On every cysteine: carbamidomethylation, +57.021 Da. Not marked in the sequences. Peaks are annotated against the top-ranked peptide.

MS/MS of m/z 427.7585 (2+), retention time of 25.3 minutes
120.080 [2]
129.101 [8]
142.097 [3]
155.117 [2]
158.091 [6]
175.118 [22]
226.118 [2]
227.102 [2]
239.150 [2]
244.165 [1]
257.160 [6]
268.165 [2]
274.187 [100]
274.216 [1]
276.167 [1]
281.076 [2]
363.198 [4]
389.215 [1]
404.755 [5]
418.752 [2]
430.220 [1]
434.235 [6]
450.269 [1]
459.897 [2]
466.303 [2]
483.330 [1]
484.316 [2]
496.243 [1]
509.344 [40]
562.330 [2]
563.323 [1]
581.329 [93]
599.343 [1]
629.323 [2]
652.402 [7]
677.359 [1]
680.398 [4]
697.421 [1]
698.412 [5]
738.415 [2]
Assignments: -
Peptide matches: none found

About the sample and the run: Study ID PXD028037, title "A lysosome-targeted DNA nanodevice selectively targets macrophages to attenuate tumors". Derived from Mus musculus. Proteins were digested with trypsin. Instrument: Orbitrap Fusion Lumos; fragmentation: HCD.